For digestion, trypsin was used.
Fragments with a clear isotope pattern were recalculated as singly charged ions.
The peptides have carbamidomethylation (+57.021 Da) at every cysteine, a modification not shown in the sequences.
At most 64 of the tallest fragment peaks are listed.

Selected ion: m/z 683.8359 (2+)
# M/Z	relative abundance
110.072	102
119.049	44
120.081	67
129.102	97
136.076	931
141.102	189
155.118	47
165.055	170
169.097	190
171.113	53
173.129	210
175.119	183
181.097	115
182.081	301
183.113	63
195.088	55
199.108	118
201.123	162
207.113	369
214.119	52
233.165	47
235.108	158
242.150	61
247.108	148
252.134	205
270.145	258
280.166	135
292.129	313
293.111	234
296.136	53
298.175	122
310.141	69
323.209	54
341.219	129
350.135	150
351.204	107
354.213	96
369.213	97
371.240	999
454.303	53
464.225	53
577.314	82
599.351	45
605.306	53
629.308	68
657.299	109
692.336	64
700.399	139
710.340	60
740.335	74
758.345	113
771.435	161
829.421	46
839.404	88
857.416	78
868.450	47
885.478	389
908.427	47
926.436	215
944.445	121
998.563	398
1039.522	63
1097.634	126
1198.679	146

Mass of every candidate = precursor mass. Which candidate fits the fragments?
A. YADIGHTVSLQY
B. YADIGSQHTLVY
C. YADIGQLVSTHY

Option: A; peptide: YADIGHTVSLQY.

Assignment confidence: 0.99
Explained peaks:
  110.072 imm(H)
  136.076 imm(Y)
  182.081 y1
  207.113 a2
  235.108 b2
  292.129 y2-H2O
  293.111 y2-NH3
  296.136 internal-GHT
  310.141 y2
  350.135 b3
  629.308 a6
  657.299 b6
  740.335 b7-H2O
  758.345 b7
  829.421 y7-H2O
  839.404 b8-H2O
  857.416 b8
  926.436 b9-H2O
  944.445 b9
  1039.522 b10-H2O